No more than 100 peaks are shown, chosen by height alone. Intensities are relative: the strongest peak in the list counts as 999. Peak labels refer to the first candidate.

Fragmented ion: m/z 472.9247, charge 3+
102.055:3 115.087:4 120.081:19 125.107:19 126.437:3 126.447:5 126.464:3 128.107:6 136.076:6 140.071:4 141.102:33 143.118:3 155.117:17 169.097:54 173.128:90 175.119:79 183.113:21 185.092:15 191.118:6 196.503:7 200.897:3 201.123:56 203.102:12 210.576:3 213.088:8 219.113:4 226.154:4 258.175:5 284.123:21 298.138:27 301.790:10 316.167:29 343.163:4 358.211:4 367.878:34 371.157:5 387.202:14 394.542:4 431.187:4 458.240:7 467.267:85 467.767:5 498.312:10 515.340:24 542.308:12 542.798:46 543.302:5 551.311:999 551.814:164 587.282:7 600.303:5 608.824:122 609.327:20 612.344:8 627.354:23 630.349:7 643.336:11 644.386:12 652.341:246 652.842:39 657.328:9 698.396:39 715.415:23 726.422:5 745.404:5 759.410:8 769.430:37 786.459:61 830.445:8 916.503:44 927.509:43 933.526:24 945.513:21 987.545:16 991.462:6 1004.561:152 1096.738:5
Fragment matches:
* 175.119 = y1
* 515.340 = y4
* 258.175 = y4^2+
* 644.386 = y5
* 715.415 = y6
* 358.211 = y6^2+
* 786.459 = y7
* 933.526 = y8
* 467.267 = y8^2+
* 1004.561 = y9
* 551.311 = y10^2+
* 367.878 = y10^3+
* 608.824 = y11^2+
* 652.341 = y12^2+
* 201.123 = b2
* 498.312 = y4-NH3
* 627.354 = y5-NH3
* 698.396 = y6-NH3
* 769.430 = y7-NH3
* 916.503 = y8-NH3
* 987.545 = y9-NH3
* 542.308 = y10-H2O^2+
* 542.798 = y10-NH3^2+
* 643.336 = y12-H2O^2+
* 183.113 = b2-H2O
* 298.138 = b3-H2O
* 173.128 = a2
* 141.102 = int. PA-CO
* 169.097 = int. PA
* 185.092 = int. DP-CO
* 191.118 = int. AF-CO
* 213.088 = int. DP
* 219.113 = int. AF
* 284.123 = int. DPA
* 316.167 = int. PAF
* 343.163 = int. AAEA
* 371.157 = int. SDPA
* 387.202 = int. PAFA
* 458.240 = int. PAFAA
* 587.282 = int. PAFAAE
* 102.055 = imm(E)
* 120.081 = imm(F)
* 467.767 = y8^2+ 13C
* 543.302 = y10-NH3^2+ 13C
* 551.814 = y10^2+ 13C
* 609.327 = y11^2+ 13C
* 652.842 = y12^2+ 13C
Plausible peptides:
1. LSDPAFAAEALRR, probability 0.99
Mods: none
Calculated monoisotopic mass: 1415.7521 Da
Mass error: +0.1 ppm
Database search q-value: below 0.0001
Source protein: glucosamine-6-phosphate deaminase (SMACR_03835, A0A8S8ZHP8)
Precursor neutral mass: 1415.752 Da
Order not shown by the fragments: A10-R12

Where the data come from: Biological source: Sordaria macrospora. Conditions of this sample: strain: R19027 (wild type); genotype: wild type; genome: PRJNA391581; material: mycelium; time: 7 days; medium: BMM liquid medium; method: trypsin digestion, pH 8. The digest was prepared with trypsin.